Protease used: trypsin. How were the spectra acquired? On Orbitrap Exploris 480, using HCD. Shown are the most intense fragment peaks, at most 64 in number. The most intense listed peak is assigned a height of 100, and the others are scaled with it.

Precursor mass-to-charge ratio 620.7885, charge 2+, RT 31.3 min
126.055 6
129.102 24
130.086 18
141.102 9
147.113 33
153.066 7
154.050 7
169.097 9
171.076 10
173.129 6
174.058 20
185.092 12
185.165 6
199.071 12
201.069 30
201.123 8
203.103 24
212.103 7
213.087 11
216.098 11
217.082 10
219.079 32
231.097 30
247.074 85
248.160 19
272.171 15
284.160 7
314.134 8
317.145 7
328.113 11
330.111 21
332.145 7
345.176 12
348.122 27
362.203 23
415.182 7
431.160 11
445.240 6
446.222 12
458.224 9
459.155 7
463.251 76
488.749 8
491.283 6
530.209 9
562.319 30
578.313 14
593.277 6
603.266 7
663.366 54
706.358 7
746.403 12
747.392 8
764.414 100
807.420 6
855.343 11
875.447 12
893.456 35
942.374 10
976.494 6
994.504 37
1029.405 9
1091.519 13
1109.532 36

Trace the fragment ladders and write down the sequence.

Converting the precursor at m/z 620.7885 (2+) to neutral mass gives 1239.562 Da.

y series read C-terminus first; origin at water plus a proton (19.018):
y1 147.113: +128.095 = K
y2 248.160: +101.047 = T
y3 362.203: +114.043 = N
y4 463.251: +101.048 = T
y5 562.319: +99.068 = V
y6 663.366: +101.047 = T
y7 764.414: +101.048 = T
y8 893.456: +129.042 = E
y9 994.504: +101.048 = T
y10 1109.532: +115.028 = D
Step from the last y ion to MH+: 131.04 = M

The b ions, taken from the N-terminus, build up from a proton (1.007):
b2 247.074: +246.067 = possibly C(+45.99) + P, or D + M (order not shown)
b3 348.122: +101.048 = T

The match is MDTETTVTNTK (calculated mass 1239.565 Da).

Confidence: 99%
Annotated peaks:
y1-H2O	129.10
y1-NH3	130.09
y1	147.11
TV-CO internal	173.13
TT-H2O internal	185.09
DT-H2O internal	199.07
TV internal	201.12
TT internal	203.10
TE-H2O internal	213.09
TN internal	216.10
DT internal	217.08
a2	219.08
TE internal	231.10
b2	247.07
y2	248.16
TET-H2O internal	314.13
TNT internal	317.15
b3-H2O	330.11
TET internal	332.15
y3-NH3	345.18
b3	348.12
y3	362.20
y4-H2O	445.24
y4-NH3	446.22
b4-H2O	459.16
y4	463.25
y9-H2O 2+	488.75
y5	562.32
y6	663.37
y7-H2O	746.40
y7-NH3	747.39
y7	764.41
y8-H2O	875.45
y8	893.46
y9-H2O	976.49
y9	994.50
y10-H2O	1091.52
y10	1109.53